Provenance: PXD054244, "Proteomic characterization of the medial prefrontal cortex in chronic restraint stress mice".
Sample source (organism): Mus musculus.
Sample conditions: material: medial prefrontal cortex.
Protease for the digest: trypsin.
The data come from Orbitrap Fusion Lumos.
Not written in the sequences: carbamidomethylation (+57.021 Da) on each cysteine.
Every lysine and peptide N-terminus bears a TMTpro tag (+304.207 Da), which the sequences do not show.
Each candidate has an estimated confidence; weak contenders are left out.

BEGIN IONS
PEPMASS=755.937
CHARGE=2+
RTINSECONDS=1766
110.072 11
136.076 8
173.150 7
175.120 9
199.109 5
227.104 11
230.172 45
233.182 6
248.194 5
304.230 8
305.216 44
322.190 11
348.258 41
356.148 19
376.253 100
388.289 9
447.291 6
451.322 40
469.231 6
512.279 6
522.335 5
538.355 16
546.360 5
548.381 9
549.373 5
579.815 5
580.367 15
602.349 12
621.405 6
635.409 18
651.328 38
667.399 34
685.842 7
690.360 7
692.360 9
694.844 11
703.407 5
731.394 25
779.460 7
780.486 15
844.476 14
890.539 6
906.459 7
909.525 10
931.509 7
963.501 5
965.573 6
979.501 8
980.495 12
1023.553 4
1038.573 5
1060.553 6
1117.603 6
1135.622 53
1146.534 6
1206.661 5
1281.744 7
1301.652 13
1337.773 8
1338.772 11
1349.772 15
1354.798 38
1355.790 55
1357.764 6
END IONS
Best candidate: APEELSEK (high)
Mods: only the fixed ones
Chemical formula: C54[13C]14H113N11[15N]4O22
Theoretical neutral mass: 1509.8536 Da
Bond coverage: 7 of 7
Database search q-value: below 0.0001
Protein's organism: Mus musculus
Explained peaks:
m/z 305.216: tag ion
m/z 348.258: a1
m/z 356.148: internal-PEE
m/z 376.253: b1
m/z 451.322: y1
m/z 469.231: internal-PEEL
m/z 580.367: y2
m/z 602.349: b3
m/z 667.399: y3
m/z 731.394: b4
m/z 780.486: y4
m/z 844.476: b5
m/z 909.525: y5
m/z 931.509: b6
m/z 1038.573: y6
m/z 1060.553: b7
m/z 1117.603: y7-H2O
m/z 1135.622: y7